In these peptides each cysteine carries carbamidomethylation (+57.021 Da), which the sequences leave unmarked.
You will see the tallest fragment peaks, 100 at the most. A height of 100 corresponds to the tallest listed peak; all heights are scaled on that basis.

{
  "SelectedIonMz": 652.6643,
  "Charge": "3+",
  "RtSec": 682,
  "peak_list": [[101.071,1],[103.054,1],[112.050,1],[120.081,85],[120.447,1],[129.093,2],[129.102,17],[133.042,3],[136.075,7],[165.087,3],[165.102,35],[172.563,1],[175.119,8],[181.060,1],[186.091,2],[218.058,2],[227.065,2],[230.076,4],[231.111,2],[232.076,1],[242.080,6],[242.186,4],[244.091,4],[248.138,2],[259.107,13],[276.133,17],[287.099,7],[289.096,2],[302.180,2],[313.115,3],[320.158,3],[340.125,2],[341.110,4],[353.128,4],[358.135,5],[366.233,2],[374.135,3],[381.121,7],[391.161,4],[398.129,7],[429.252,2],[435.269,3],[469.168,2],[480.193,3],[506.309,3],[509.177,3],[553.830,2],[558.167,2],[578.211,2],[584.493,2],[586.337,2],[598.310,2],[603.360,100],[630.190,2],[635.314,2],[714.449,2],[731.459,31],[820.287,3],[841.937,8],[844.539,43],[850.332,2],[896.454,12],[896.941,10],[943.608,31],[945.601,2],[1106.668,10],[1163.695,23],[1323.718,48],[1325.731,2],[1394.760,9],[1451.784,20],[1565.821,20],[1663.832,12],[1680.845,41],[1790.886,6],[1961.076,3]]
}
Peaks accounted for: y1 +R (175.119); y3 +FL (435.269); y4 +A (506.309); y5 +P (603.360); y5²⁺ (302.180); y6 +K (731.459); y6²⁺ (366.233); y7 +L (844.539); y8 +V (943.608); y9 +Y (1106.668); y9²⁺ (553.830); y10 +G (1163.695); y11 +C (1323.718); y12 +A (1394.760); y13 +G (1451.784); y14 +N (1565.821); y15 +D (1680.845); b2 +FQ (276.133); b3 +D (391.161); y5-NH3 (586.337); y15-NH3 (1663.832); y16-H2O (1790.886); y16-NH3²⁺ (896.454); b2-NH3 (259.107); b3-NH3 (374.135); a2 (248.138); int. CG (218.058); int. DN (230.076); int. AC (232.076); int. LK (242.186); int. QD (244.091); int. DNG (287.099); int. GAC (289.096); int. GYV (320.158); int. QDN (358.135); int. CGY (381.121); int. PAFL (429.252); int. CGYV (480.193); Imm-Q (101.071); Imm-F (120.081); Imm-C(cam) (133.042); Imm-Y (136.075)
Peptide: FQDNGACGYVLKPAFLR
Match probability: 0.99
Calculated mass: 1954.9724 Da; Bond coverage: 14 of 16; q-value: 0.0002; Residues the ladder does not order: F1-Q2, F15-L16

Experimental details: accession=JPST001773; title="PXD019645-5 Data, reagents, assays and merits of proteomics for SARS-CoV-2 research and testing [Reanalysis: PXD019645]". For digestion, trypsin was used. The spectra were recorded on Orbitrap Fusion Lumos.